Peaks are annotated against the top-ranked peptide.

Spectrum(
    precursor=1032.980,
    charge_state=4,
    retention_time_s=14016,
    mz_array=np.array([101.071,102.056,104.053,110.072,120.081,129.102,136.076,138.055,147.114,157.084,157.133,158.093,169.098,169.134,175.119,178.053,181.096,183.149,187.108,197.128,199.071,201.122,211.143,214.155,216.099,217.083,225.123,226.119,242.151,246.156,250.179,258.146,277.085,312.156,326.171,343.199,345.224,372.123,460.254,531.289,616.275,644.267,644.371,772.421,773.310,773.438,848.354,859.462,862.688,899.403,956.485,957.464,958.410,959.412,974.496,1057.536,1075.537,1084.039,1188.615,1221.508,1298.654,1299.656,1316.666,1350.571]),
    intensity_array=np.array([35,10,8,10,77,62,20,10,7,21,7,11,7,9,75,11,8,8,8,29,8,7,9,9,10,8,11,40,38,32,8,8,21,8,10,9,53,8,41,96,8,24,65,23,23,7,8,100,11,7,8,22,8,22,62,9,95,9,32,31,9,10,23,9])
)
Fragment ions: 175.119 = y1 +R, 246.156 = y2 +A, 345.224 = y3 +V, 460.254 = y4 +D, 531.289 = y5 +A, 644.371 = y6 +I, 772.421 = y7 +Q, 859.462 = y8 +S, 974.496 = y9 +D, 1075.537 = y10 +T, 1188.615 = y11 +L, 1316.666 = y12 +Q, 1350.571 = b23 2+, 158.093 = y1-NH3, 956.485 = y9-H2O, 957.464 = y9-NH3, 1057.536 = y10-H2O, 1298.654 = y12-H2O, 1299.656 = y12-NH3, 644.267 = b6-NH3, 773.310 = b7-NH3, 959.412 = b9-NH3, 1221.508 = b11-NH3, 169.098 = internal SV-H2O, 187.108 = internal SV, 199.071 = internal TD-H2O, 214.155 = internal LQ-CO, 216.099 = internal SQ, 217.083 = internal TD, 242.151 = internal LQ, 343.199 = internal QLT, 101.071 = immonium Q, 102.056 = immonium E, 104.053 = immonium M, 120.081 = immonium F
ID: C[+57.0215]TDKGVESVFDIMEMEDEERN[+0.9840]ALLQLTDSQIADVAR (highly likely, 85%)
Bond coverage: 13 of 35 | Protein: U5 small nuclear ribonucleoprotein 200 kDa helicase (SNRNP200, O75643) | Organism: Homo sapiens | Precursor neutral mass: 4127.891 Da

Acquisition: Sampled organism(s): Homo sapiens. Sample conditions: material: peripheral blood mononuclear cells; treatment: inflammatory stimulation plus dexamethasone; extract: nuclear proteins; method: Q Exactive LC-MS/MS. Digestion enzyme: trypsin. Peptides were fragmented with HCD.